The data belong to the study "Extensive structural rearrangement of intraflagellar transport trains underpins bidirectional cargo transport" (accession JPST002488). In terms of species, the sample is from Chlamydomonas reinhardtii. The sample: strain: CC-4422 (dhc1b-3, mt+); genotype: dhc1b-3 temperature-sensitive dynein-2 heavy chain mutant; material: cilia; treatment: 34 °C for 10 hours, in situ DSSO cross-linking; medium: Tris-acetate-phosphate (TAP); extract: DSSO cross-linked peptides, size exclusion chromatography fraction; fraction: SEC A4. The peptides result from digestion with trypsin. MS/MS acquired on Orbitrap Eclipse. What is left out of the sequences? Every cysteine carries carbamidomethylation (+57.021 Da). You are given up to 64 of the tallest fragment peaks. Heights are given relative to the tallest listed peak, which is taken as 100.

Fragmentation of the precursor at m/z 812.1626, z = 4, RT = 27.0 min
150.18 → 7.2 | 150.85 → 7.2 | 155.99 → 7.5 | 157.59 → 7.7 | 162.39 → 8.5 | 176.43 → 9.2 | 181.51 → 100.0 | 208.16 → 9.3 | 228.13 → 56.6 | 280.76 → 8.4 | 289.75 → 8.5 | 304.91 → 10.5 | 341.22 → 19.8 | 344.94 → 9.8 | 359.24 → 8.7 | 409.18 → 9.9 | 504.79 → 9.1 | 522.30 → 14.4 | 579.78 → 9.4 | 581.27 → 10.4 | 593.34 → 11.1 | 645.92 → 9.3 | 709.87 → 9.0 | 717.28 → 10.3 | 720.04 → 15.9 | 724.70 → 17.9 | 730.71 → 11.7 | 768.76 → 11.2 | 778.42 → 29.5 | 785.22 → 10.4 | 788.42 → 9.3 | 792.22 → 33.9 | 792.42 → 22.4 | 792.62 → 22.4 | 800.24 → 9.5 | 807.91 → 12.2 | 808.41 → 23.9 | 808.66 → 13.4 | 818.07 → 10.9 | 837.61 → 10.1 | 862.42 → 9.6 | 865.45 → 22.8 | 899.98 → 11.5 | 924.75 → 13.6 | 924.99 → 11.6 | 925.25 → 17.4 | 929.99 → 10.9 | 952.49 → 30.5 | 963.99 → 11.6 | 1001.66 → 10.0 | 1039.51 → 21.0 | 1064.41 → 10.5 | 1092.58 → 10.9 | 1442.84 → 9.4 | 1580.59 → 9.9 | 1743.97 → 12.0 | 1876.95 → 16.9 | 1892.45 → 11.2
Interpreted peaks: 359.24 (y3); 522.30 (y4); 593.34 (y5); 778.42 (y7); 865.45 (y8); 952.49 (y9); 1039.51 (y10); 228.13 (b2); 341.22 (b3); 807.91 (precursor-NH3++++)
Best match: INILASNTDSANTDKYLVATTSSSGQAYIAR
Conf.: very likely
Modified residues: none
Precursor mass error: +0.0 ppm
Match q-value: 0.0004